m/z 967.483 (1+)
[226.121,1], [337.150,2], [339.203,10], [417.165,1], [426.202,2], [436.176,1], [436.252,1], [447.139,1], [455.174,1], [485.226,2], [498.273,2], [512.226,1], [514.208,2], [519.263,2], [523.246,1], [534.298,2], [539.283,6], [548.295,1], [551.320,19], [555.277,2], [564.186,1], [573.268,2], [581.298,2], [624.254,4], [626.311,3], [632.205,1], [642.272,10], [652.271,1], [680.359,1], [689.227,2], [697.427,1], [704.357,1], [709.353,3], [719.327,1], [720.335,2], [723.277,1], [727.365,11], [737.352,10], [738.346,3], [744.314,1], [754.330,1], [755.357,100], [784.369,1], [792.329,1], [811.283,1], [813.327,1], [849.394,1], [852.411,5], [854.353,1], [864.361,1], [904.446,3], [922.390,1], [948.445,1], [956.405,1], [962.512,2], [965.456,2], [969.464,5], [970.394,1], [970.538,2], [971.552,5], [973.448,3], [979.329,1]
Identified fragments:
* 755.357 = b7
* 551.320 = y5
* 727.365 = a7
* 642.272 = b6
* 737.352 = b7-18
* 339.203 = internal PQL
* 852.411 = b8
* 624.254 = b6-18
* 738.346 = b7-18 isotope
* 514.208 = b5
* 426.202 = internal AEPQ
* 534.298 = y5-17
* 226.121 = internal PQ
* 436.252 = y4-18
* 417.165 = b4
* 680.359 = y6
Top hit: SEAEPQLPP [high, 99%]
Mods: none | Theoretical neutral mass: 966.4658 Da | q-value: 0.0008 | Protein match: Tensin-1 (TNS1, Q9HBL0) | Species: Homo sapiens | Precursor neutral mass: 966.476 Da

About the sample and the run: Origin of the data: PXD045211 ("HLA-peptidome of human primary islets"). Species of origin: Homo sapiens. Sample conditions: material: pancreatic islets; clinical group: non-diabetic donor; treatment: none (untreated); extract: HLA class I-bound peptides (W6/32 immunoprecipitation). Proteolytic digestion was not part of the sample preparation. The experiment used timsTOF SCP as its mass spectrometer.